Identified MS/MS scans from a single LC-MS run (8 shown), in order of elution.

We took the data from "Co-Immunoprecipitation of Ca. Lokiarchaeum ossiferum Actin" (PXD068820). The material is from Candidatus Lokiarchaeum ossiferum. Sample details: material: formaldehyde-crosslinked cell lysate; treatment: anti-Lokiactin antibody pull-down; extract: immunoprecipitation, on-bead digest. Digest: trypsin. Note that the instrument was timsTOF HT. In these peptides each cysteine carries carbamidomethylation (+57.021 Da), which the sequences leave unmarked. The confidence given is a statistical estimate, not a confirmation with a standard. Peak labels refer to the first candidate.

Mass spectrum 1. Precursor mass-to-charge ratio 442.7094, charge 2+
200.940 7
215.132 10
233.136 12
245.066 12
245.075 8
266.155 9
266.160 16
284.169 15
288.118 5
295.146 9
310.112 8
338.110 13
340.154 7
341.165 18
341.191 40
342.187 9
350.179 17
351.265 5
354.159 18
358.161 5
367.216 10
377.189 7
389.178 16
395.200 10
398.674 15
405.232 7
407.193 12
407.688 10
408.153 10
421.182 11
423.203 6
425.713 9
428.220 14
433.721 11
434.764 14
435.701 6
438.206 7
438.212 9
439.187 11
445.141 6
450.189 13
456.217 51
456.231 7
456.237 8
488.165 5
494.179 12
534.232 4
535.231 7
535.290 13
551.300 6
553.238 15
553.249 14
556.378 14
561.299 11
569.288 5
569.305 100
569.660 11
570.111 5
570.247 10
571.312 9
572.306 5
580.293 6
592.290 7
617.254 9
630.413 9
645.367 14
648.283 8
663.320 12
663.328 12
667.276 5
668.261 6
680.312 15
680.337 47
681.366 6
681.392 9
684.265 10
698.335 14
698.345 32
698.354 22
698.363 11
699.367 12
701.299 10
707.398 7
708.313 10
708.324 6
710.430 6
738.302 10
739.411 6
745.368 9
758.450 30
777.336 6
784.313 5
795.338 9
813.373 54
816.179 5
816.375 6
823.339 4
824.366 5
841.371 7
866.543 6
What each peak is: y2 +HK at 284.169, y3 +G at 341.191, y4 +D at 456.217, y5 +I at 569.305, y6 +E at 698.345, y7 +D at 813.373, y7++ at 407.193, b7 at 738.302, y2-H2O at 266.160, y4-H2O at 438.212, y4-NH3 at 439.187, y5-H2O at 551.300, y6-H2O at 680.337, y6-NH3++ at 341.165, y7-NH3++ at 398.674, a3 at 288.118, DGH internal at 310.112, DEI internal at 358.161
Rank 1: ADEIDGHK [very strong]

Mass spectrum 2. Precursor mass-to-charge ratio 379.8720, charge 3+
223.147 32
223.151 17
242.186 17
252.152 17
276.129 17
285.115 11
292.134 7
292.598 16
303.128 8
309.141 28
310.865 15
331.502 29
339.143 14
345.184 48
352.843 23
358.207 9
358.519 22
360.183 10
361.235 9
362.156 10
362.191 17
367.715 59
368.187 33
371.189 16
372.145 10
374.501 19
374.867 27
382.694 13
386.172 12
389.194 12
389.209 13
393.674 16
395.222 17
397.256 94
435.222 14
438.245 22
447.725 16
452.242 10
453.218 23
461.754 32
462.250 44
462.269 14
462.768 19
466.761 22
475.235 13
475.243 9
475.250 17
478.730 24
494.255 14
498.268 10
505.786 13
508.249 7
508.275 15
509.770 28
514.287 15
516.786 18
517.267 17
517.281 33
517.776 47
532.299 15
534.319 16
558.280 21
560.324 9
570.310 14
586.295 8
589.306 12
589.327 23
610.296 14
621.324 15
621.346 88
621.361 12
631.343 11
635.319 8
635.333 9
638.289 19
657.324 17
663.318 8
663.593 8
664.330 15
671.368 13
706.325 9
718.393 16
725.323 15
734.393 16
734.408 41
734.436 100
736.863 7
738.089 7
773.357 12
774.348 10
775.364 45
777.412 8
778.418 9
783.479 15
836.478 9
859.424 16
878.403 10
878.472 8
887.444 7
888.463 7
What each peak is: y3 +HIK at 397.256, y4 +H at 534.319, y5 +S at 621.346, y6 +I at 734.436, y6++ at 367.715, y8++ +ST at 461.754, b3 +SQS at 303.128, b5 +TI at 517.267, b8 +SHH at 878.403, y2-H2O at 242.186, y4-NH3 at 517.281, y9-H2O++ at 516.786, b3-H2O at 285.115, b4-H2O at 386.172, SHH internal at 362.156, ISHH internal at 475.243
Rank 1: SQSTISHHIK [very strong]

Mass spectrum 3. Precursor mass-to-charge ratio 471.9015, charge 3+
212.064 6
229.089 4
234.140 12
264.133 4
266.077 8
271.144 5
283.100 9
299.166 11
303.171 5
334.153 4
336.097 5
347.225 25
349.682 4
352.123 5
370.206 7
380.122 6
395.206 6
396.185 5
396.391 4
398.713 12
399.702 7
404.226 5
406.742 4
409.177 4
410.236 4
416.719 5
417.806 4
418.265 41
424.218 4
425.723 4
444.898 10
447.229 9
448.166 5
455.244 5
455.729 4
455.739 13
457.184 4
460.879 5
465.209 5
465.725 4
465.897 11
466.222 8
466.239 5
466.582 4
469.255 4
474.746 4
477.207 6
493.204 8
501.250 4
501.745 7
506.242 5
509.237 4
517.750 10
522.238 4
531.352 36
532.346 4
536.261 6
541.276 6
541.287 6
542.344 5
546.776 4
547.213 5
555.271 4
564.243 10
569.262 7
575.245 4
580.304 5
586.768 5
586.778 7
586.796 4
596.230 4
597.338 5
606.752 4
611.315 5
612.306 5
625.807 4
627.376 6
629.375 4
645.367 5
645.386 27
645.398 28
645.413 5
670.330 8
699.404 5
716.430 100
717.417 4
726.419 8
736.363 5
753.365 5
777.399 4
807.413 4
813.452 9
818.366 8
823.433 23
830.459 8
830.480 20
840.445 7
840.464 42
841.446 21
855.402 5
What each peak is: y4 at 404.226, y5 +H at 541.287, y5++ at 271.144, y6 +E at 670.330, y7++ +M[Oxidation] at 409.177, y8++ +I at 465.725, y9++ +A at 501.250, y11++ +GN at 586.778, b3 +QIG at 299.166, b6 +NAI at 597.338, y7-CH4SO at 753.365, b4-H2O at 395.206, b4-NH3 at 396.185, b5-H2O at 466.239, b6-NH3 at 580.304, b8-H2O at 855.402, precursor-H2O+++ at 465.897, precursor-NH3+++ at 466.222
Rank 1: QIGNAIM[Oxidation]EHTGAR [strong]
Apparently also in the isolation window: NNANLALSK, 2+, precursor 472.76. Ions: y4 at 418.265, y5 at 531.352, y6 at 645.398, y7 at 716.430, y8 at 830.480

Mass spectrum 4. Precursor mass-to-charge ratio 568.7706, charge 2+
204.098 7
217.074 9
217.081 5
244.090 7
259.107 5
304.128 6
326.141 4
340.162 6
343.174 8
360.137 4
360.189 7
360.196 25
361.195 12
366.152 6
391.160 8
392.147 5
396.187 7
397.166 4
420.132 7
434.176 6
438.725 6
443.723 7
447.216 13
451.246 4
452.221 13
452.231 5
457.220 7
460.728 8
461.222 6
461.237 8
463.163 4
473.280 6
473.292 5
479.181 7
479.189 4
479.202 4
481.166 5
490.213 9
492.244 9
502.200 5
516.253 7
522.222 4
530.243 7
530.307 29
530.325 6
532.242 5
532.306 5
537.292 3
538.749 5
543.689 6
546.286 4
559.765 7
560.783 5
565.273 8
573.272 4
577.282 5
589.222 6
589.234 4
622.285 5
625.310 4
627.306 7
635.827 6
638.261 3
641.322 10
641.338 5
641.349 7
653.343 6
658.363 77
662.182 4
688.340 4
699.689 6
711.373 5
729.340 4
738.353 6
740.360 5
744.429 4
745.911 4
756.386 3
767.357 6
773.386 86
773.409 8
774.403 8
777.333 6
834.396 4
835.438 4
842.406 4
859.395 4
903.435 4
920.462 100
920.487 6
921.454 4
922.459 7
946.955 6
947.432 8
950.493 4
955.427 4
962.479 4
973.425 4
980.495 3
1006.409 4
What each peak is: y3 +GQR at 360.196, y4 +L at 473.280, y5 +G at 530.307, y6 +Q at 658.363, y7 +D at 773.386, y8 +F at 920.462, y8++ at 460.728, b2 +SE at 217.081, b4 +FD at 479.181, b7 +QGL at 777.333, y3-NH3 at 343.174, y6-NH3 at 641.338, y8-NH3 at 903.435, y8-NH3++ at 452.221, y9-H2O++ at 516.253, b5-H2O at 589.222, precursor-H2O++ at 559.765, DQ internal at 244.090, FDQ internal at 391.160
Rank 1: SEFDQGLGQR [very strong]

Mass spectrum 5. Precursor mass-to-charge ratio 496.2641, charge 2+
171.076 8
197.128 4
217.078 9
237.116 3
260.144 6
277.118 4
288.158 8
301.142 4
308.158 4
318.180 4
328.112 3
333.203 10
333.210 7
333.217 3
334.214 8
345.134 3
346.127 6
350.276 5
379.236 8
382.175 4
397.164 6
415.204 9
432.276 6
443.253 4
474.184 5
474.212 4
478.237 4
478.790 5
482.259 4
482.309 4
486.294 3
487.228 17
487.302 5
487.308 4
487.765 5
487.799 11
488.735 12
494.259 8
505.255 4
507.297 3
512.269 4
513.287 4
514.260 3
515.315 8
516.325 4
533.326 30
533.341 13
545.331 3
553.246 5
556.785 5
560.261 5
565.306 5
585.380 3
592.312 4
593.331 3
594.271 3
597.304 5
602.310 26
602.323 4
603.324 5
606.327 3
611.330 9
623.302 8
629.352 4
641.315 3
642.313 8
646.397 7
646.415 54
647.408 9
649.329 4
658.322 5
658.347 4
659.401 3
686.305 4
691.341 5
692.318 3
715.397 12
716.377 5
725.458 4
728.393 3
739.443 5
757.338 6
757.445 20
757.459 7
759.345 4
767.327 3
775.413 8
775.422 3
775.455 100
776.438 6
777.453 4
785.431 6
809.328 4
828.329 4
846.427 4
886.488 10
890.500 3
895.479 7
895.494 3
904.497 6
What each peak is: y3 +SVK at 333.210, y4 +V at 432.276, y5 +T at 533.326, y6 +L at 646.415, y7 +E at 775.455, y8 +E at 904.497, b2 +SE at 217.078, b3 +E at 346.127, b5 +LT at 560.261, y5-H2O at 515.315, y7-H2O at 757.445, y8-H2O at 886.488, b3-H2O at 328.112, b6-H2O at 641.315, precursor-NH3++ at 487.765, ELTV internal at 443.253
Rank 1: SEELTVSVK [very strong]

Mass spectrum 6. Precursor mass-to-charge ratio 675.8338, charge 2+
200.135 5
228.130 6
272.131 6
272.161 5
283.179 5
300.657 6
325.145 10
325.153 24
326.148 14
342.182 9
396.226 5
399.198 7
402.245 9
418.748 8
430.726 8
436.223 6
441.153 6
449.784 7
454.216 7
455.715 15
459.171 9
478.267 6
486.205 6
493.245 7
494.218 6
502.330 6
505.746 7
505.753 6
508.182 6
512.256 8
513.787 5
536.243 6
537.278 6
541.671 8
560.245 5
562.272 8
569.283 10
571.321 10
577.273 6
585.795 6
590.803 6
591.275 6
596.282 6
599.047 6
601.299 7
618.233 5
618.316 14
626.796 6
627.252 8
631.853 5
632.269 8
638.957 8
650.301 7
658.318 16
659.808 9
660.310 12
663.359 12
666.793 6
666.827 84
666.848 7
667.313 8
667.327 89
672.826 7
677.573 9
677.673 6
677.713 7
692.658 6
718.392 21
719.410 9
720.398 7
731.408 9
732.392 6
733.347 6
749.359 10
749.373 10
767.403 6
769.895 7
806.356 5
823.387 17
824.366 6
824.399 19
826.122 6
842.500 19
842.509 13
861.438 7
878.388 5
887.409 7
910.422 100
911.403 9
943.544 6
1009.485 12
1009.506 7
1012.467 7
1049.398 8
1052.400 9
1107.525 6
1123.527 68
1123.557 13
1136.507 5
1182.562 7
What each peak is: y5 at 663.359, y6 +C at 823.387, y7 +S at 910.422, y7++ at 455.715, y8 +V at 1009.485, y9 +N at 1123.527, y9++ at 562.272, b2 +QV at 228.130, b3 +N at 342.182, y6-NH3 at 806.356, b3-NH3 at 325.153, b9-NH3 at 1012.467, precursor-H2O++ at 666.827, precursor-NH3++ at 667.313, precursor-H2O++ 13C at 667.327
Rank 1: QVNVSCQNVFR [very strong]

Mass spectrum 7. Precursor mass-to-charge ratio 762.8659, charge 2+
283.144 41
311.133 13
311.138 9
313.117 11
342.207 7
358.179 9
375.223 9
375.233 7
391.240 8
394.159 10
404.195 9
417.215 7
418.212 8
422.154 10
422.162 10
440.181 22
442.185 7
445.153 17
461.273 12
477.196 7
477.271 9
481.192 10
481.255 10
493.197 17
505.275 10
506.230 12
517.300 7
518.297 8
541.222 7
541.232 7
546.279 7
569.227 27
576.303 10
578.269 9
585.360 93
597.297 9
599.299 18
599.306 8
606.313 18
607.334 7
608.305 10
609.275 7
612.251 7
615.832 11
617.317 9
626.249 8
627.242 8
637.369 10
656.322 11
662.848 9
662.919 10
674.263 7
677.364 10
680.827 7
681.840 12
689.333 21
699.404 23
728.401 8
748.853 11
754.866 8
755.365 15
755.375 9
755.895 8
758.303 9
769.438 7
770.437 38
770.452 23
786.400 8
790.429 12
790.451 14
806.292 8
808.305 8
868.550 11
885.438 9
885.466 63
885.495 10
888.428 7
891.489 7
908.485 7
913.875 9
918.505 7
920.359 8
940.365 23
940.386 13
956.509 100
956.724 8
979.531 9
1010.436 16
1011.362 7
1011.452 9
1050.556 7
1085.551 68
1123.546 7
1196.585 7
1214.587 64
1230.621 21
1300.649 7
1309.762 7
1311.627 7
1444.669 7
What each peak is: y3 +DIK at 375.223, y5 +PI at 585.360, y6 +N at 699.404, y7 +A at 770.437, y8 +D at 885.466, y9 +A at 956.509, y10 +E at 1085.551, y11 +E at 1214.587, y12++ +Y at 689.333, b2 +FY at 311.138, b3 +E at 440.181, b4 +E at 569.227, b8 at 940.365, y11-H2O at 1196.585, b7-H2O at 808.305, a2 at 283.144, a4 at 541.232, YEE internal at 422.154, EEAD internal at 445.153
Rank 1: FYEEADANPIDIK [very strong]

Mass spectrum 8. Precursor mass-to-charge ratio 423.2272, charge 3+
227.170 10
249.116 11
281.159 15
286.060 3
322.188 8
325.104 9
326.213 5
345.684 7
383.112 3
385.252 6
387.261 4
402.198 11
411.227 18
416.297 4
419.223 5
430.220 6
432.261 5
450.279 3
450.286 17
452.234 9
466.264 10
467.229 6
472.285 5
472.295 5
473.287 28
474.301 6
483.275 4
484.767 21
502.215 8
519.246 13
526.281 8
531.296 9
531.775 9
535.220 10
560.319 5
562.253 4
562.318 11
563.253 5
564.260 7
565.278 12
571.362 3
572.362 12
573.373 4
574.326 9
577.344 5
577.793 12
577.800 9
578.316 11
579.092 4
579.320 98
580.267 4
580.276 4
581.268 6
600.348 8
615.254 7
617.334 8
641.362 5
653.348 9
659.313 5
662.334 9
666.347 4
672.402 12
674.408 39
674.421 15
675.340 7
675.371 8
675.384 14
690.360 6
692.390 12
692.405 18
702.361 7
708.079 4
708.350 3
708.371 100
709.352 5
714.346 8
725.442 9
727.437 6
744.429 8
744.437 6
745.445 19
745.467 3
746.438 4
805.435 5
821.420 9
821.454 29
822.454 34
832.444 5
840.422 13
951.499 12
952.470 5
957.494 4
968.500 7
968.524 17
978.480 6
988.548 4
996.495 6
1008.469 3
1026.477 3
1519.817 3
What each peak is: y3 +FRK at 450.279, y4 +E at 579.320, y5 +E at 708.371, y6 +I at 821.454, y6++ at 411.227, y7 +F at 968.524, y7++ at 484.767, y9++ +GE at 577.793, y4-H2O++ at 281.159, y5-H2O at 690.360, y5-H2O++ at 345.684, y7-NH3 at 951.499, EFIE internal at 519.246
Rank 1: IGEFIEEFRK [very strong]